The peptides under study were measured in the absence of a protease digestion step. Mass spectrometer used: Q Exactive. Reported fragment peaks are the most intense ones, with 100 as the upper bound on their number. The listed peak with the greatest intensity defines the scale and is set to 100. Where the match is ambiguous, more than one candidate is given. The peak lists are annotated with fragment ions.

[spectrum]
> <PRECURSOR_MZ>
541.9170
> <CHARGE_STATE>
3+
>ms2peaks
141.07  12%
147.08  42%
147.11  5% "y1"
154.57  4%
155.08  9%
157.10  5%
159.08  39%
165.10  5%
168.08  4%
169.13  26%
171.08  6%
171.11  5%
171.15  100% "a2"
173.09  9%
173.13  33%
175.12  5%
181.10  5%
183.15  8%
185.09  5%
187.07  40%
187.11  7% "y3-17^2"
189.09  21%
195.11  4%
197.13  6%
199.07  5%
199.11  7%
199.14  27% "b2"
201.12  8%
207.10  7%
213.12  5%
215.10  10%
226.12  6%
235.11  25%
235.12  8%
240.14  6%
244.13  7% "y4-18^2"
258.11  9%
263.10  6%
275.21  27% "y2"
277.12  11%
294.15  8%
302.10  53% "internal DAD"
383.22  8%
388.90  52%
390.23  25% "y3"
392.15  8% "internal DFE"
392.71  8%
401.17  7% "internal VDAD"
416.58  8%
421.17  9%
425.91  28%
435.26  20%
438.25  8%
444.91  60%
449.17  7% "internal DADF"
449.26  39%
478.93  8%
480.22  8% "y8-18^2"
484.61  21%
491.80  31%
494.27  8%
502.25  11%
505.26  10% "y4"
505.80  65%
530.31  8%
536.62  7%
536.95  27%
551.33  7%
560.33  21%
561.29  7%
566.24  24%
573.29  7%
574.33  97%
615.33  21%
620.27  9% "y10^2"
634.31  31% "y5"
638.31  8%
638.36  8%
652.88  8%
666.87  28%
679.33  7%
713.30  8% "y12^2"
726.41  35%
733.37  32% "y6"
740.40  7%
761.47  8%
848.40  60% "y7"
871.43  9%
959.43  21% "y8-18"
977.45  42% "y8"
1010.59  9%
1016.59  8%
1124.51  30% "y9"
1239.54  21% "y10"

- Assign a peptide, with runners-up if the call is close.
  VVDADFEDVEDDKK
Est. probability: 0.99
Could also be: -

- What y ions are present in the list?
  y1, y2, y3, y4, y5, y6, y7, y8, y9, y10 and y12.

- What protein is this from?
  Chaperone protein DnaK (dnaK, Q2A328, Francisella tularensis), residues 629 to 642.

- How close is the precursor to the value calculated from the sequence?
  Calc. m/z 541.9177, error -1.2 ppm.

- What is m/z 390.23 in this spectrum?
  The peak at m/z 390.23 is y3: the last 3 residues (DKK), charge 1+.